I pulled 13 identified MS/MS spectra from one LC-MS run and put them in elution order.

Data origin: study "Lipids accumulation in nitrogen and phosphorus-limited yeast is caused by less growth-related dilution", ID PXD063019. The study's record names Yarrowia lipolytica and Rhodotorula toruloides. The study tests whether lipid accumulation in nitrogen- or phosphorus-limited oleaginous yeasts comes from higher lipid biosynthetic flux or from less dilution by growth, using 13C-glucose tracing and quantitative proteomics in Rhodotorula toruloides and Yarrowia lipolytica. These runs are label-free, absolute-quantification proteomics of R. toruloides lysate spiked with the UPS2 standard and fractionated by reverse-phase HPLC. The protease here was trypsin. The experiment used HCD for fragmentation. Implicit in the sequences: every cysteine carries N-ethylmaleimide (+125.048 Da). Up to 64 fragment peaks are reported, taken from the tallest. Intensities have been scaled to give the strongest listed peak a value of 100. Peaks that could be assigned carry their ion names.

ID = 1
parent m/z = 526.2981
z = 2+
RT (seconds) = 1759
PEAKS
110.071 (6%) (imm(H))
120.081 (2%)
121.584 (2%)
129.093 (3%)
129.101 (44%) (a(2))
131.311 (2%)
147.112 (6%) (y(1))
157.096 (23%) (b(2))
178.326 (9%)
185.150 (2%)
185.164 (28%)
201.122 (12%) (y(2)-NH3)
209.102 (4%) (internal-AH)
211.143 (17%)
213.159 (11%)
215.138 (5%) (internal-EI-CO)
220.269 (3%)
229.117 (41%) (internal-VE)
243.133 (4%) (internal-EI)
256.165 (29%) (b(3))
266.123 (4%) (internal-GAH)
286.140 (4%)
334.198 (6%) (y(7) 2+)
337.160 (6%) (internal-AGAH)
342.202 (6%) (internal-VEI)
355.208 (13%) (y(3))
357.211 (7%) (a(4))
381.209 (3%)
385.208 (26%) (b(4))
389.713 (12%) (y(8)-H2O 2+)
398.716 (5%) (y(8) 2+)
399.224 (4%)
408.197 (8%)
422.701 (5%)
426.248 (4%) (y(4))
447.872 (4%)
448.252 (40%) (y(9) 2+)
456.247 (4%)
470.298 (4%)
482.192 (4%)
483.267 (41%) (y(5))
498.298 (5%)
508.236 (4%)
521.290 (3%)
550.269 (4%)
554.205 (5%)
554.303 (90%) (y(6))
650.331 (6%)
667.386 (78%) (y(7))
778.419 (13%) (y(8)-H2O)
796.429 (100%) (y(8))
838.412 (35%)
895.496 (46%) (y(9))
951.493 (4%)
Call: GVVEIAGAHAK [secure, 99%]
Chemical formula: C46H78N14O14; Precursor error: -0.5 ppm; Residues the ladder does not order: G1-V2, H9-A10

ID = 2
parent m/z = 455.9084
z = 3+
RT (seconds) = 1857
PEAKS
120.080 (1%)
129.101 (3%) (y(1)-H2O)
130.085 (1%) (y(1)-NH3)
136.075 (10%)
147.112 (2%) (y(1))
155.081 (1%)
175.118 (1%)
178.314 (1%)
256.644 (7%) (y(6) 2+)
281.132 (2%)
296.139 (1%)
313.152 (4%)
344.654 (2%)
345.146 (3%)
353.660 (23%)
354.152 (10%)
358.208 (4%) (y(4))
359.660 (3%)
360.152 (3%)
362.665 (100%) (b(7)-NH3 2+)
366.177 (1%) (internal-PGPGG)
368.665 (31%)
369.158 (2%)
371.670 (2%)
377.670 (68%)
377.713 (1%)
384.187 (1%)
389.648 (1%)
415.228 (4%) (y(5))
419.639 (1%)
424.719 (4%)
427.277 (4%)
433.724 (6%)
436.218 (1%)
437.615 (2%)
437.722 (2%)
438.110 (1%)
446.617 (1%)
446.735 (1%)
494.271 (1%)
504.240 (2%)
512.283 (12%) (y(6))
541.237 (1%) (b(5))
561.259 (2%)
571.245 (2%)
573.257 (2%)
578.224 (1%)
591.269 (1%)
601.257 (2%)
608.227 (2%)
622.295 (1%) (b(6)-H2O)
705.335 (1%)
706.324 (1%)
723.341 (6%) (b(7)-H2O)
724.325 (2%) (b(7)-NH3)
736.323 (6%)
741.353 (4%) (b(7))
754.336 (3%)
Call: STNHTVTIPGPGGK [probable, 90%]
Chemical formula: C58H96N18O20; Precursor error: -1.1 ppm; Residues the ladder does not order: S1-T5, V6-T7, P11-G13

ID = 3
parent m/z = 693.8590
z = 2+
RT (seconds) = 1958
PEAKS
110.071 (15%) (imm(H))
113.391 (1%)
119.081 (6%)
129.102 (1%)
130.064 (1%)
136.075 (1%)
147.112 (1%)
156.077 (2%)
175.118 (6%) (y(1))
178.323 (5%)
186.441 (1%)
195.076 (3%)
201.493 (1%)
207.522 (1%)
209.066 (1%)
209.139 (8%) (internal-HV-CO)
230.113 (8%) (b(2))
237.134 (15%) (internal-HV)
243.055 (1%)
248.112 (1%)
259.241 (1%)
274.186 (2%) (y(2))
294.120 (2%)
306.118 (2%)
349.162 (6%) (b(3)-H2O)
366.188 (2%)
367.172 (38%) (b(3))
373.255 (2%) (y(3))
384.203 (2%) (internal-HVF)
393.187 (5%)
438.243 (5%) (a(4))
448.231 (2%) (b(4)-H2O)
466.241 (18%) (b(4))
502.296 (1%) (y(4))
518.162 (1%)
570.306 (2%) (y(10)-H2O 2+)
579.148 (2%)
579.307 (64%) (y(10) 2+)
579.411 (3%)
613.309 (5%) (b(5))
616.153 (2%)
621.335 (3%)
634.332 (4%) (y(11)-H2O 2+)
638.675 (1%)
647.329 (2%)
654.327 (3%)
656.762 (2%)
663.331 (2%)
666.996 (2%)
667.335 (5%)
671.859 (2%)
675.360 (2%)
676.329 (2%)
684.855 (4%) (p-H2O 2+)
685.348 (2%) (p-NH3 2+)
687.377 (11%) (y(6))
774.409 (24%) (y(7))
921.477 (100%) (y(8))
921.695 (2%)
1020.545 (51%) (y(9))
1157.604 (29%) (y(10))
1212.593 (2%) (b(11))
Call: TQHVFSGQEVVR [secure, 99%]
Chemical formula: C60H95N19O19; Precursor error: -1.2 ppm; Residues the ladder does not order: T1-Q2, G7-Q8

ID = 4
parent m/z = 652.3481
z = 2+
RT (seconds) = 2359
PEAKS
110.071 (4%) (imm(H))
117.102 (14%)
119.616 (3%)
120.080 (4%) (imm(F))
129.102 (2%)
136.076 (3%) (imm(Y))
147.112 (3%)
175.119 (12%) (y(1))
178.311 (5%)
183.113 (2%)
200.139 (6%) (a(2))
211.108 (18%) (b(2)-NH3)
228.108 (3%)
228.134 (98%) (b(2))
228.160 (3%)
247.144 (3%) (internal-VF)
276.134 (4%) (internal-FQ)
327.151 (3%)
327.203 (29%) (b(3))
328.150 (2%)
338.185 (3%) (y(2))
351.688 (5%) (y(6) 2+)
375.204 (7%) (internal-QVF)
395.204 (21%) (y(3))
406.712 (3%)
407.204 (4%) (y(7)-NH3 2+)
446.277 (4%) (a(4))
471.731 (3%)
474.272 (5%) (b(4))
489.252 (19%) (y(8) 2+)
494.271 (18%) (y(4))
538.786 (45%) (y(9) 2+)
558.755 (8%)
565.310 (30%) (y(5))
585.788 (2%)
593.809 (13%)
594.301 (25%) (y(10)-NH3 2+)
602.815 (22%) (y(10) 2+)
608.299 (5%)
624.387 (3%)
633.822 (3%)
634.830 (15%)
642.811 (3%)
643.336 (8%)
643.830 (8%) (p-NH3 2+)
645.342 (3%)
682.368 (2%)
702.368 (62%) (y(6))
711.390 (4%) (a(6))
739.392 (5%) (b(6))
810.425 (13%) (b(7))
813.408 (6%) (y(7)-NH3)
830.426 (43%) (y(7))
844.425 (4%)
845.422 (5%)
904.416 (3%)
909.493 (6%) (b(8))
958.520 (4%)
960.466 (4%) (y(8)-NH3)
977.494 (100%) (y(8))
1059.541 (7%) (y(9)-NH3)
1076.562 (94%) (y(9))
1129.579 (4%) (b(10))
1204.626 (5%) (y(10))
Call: VQVFQHAVGYR [secure, 99%]
Chemical formula: C60H90N18O15; Precursor error: -1.3 ppm; Residues the ladder does not order: none

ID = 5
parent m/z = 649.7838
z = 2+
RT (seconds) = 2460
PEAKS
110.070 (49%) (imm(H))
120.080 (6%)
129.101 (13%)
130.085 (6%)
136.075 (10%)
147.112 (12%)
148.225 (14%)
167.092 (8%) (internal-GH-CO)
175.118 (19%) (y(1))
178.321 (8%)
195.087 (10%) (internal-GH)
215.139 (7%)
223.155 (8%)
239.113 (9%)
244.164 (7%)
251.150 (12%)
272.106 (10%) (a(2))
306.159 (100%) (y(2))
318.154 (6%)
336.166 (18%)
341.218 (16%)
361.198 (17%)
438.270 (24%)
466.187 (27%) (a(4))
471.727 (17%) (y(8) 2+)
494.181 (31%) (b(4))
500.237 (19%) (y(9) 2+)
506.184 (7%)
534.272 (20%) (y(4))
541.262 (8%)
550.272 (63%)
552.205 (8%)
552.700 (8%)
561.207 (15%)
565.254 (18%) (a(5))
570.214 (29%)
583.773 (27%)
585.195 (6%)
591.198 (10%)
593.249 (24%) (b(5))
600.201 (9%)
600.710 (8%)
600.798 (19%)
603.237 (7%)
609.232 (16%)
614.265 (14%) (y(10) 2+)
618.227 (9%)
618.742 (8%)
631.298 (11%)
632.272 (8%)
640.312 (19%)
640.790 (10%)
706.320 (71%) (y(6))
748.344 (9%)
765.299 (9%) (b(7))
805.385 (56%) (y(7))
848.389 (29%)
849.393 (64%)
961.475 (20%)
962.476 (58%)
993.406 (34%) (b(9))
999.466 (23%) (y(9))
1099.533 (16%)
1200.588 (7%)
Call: ACGHVGDIDMR [secure, 99%]
Chemical formula: C52H83N17O18S2; Precursor error: -1.0 ppm; Residues the ladder does not order: G6-D7, I8-D9

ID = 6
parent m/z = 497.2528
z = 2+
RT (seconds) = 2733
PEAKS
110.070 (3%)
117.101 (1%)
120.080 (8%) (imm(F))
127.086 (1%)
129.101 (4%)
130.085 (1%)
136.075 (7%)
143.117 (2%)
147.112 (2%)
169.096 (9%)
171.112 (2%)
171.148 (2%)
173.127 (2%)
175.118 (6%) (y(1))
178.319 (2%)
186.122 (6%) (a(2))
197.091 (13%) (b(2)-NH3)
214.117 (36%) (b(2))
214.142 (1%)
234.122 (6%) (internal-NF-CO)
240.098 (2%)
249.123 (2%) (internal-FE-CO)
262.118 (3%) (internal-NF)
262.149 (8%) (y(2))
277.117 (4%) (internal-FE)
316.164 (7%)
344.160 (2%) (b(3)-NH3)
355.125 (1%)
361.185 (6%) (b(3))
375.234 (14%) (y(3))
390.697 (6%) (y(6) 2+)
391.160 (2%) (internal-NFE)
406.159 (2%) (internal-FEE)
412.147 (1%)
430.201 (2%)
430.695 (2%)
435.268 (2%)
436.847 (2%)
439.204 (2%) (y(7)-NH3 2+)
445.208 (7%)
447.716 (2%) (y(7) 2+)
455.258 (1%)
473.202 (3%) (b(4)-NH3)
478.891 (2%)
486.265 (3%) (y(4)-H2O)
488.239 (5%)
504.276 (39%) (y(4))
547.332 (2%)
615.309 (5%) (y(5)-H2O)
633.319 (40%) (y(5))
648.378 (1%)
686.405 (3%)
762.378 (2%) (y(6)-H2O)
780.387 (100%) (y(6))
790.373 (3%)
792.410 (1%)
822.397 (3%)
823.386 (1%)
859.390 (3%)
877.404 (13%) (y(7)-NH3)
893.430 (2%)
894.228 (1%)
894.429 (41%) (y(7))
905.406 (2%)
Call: VNFEELSR [secure, 99%]
Chemical formula: C43H68N12O15; Precursor error: -1.7 ppm; Residues the ladder does not order: none

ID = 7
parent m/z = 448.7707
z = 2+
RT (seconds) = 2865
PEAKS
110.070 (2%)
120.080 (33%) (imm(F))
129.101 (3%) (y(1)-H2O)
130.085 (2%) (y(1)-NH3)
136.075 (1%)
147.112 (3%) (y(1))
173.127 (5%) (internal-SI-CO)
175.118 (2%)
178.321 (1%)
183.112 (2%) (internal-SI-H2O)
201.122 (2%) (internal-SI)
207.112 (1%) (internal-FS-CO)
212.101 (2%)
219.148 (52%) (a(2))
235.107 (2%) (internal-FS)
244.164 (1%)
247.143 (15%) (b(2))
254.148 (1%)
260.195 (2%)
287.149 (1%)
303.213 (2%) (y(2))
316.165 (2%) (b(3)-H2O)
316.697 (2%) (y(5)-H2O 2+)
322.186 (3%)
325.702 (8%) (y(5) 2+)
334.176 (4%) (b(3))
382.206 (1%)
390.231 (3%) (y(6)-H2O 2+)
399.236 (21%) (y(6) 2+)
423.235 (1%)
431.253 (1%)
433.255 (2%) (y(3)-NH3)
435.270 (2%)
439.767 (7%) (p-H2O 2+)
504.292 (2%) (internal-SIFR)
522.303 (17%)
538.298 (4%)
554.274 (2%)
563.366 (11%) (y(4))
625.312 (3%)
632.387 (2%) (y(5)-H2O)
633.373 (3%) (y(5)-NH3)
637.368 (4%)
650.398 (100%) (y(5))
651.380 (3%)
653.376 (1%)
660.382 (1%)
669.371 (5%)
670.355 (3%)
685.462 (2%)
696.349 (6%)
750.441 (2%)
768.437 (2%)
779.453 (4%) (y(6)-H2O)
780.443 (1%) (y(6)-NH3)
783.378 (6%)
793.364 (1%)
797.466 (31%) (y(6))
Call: VFSIFRK [secure, 98%]
Chemical formula: C44H69N11O9; Precursor error: -1.3 ppm; Residues the ladder does not order: I4-F5

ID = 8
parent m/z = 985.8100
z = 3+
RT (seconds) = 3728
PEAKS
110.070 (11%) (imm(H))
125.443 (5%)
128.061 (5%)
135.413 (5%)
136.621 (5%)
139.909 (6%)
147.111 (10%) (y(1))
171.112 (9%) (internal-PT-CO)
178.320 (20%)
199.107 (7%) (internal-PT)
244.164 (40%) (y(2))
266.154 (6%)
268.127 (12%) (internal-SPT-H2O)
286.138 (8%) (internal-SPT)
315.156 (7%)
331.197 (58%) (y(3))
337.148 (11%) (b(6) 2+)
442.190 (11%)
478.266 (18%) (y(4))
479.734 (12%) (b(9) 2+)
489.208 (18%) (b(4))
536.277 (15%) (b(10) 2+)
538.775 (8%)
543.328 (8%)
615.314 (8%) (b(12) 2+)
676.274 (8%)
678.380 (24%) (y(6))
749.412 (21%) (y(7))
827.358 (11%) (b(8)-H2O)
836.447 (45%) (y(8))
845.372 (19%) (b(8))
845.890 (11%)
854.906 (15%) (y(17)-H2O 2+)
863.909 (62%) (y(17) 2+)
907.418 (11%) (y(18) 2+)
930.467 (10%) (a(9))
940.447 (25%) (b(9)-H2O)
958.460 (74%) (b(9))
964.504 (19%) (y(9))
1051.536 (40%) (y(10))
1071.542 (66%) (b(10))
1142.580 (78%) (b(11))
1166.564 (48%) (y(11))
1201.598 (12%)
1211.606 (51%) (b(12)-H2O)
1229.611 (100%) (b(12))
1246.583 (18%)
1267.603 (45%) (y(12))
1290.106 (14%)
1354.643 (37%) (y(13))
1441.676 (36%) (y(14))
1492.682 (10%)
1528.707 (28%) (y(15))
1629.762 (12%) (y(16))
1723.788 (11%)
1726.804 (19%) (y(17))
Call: SYTHPSATLIASPTSSSTDSQSASLFSPK [secure, 99%]
Chemical formula: C127H199N33O48; Precursor error: -2.1 ppm; Residues the ladder does not order: S1-H4, P5-S6, A7-T8, S24-L25

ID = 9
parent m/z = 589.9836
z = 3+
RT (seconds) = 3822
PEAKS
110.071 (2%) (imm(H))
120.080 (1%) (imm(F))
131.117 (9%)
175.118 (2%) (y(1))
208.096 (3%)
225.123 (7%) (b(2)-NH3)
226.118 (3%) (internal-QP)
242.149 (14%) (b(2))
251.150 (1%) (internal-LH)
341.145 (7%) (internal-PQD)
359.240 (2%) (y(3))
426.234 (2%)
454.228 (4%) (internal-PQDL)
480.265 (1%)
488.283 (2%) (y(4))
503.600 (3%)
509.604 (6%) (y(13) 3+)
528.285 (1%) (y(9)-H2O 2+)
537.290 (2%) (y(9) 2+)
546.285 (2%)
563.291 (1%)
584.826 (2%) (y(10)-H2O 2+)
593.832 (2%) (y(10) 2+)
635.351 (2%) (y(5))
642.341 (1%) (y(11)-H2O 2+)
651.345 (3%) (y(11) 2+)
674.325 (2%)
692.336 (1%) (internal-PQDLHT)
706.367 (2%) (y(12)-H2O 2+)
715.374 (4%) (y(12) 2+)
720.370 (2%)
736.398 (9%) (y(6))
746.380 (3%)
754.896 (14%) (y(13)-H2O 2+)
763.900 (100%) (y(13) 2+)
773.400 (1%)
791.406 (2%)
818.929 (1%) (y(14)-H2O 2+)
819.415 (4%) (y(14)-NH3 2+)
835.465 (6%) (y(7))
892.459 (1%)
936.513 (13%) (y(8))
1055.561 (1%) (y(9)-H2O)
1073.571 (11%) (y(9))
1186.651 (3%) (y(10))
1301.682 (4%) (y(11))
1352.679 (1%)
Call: IQPQDLHTVTFEALR [secure, 99%]
Chemical formula: C79H126N22O24; Precursor error: -1.4 ppm; Residues the ladder does not order: I1-Q2, A13-L14

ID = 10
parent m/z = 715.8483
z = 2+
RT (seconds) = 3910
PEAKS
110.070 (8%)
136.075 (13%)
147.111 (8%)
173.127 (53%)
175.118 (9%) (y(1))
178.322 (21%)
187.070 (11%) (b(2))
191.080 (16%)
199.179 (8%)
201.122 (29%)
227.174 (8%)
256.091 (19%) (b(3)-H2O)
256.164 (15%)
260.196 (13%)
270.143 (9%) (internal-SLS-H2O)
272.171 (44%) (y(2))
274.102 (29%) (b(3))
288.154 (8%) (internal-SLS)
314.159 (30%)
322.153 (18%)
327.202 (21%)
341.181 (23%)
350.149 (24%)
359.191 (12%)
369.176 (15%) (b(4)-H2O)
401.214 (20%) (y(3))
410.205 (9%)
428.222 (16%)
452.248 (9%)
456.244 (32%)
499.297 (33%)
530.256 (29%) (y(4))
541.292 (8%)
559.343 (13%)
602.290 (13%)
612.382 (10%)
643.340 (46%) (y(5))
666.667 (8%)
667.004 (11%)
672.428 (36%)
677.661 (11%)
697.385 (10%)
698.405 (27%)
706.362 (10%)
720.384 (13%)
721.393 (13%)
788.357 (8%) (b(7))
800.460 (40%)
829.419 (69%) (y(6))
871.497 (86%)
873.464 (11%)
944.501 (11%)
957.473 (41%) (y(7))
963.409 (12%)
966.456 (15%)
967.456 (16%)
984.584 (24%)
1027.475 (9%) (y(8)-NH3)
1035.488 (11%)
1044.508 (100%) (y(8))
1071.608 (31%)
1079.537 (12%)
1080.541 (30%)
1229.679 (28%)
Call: ADSLSQWIEEPR [secure, 99%]
Chemical formula: C62H95N17O22; Precursor error: -1.2 ppm; Residues the ladder does not order: A1-D2

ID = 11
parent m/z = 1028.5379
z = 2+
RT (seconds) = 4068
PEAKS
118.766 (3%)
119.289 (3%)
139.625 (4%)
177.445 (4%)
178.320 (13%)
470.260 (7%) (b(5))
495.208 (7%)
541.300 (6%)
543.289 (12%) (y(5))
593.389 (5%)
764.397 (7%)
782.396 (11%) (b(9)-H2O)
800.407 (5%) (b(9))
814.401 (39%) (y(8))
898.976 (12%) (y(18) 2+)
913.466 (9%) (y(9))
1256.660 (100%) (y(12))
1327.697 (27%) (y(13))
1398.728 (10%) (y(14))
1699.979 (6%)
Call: GTTPLSTAAPVFVPSSPPSSR [probable, 90%]
Chemical formula: C91H146N24O30; Precursor error: -1.2 ppm; Residues the ladder does not order: G1-T3, P4-L5, S6-T7, P10-F12, P14-S16, P17-R21

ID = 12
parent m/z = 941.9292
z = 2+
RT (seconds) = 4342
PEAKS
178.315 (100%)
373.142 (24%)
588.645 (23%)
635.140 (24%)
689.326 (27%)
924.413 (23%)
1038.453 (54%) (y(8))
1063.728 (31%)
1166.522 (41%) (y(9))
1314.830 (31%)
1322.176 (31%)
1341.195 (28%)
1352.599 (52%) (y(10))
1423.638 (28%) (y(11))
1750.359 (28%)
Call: AIQM(+15.99)AWQTFDEWNAR [probable, 90%]
Chemical formula: C84H119N23O25S; Precursor error: -1.6 ppm; Residues the ladder does not order: A1-M4, T8-R15

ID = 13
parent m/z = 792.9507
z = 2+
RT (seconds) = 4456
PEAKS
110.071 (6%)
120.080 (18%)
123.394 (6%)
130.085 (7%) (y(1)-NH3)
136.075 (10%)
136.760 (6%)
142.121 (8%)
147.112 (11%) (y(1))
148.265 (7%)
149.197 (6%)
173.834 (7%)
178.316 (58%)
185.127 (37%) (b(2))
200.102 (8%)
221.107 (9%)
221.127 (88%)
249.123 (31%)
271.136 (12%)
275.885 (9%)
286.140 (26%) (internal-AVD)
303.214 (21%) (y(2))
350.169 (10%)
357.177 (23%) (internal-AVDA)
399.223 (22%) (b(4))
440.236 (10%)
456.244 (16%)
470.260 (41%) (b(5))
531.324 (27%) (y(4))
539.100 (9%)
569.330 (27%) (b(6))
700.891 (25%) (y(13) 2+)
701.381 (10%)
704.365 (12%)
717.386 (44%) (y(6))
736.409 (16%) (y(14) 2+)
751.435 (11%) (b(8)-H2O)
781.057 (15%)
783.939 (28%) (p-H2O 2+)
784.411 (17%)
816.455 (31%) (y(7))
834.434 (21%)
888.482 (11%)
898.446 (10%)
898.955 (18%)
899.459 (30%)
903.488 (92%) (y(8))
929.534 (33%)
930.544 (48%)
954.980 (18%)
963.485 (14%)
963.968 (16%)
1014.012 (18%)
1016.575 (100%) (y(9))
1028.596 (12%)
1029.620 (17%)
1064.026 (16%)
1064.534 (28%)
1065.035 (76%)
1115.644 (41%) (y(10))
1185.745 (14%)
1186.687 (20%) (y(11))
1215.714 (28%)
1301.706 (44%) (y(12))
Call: IAVDAVLSVADLDRK [secure, 99%]
Chemical formula: C69H121N19O23; Precursor error: -0.9 ppm; Residues the ladder does not order: A10-D11, L12-D13